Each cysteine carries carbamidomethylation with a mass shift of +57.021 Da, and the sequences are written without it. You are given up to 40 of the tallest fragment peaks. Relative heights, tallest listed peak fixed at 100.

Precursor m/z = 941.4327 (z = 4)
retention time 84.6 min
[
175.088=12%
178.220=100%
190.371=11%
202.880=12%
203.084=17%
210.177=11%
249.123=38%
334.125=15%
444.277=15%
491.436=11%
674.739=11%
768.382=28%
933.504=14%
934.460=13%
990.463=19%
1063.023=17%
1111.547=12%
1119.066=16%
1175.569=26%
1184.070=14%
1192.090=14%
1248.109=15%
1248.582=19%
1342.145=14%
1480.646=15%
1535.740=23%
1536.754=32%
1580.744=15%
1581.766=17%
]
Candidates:
1) AMMVGNSNYNWEELEETAIYK(gg)GDYSATHPTVK - toss-up
Peak identities:
444.28 y4
1175.57 y11
1580.74 y13
1119.07 y19²⁺
1248.11 y21²⁺
203.08 b2
334.13 b3
175.09 a2

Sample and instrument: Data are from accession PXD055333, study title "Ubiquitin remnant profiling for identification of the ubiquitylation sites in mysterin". Sample source (organism): Homo sapiens. Recorded for this sample: strain: HEK293T; material: cells; genotype: mysterin wild type overexpression; extract: K-ε-GG ubiquitin remnant peptide enrichment. Proteolytic enzyme: trypsin. Precursors were fragmented using HCD; instrument: Orbitrap Fusion Lumos.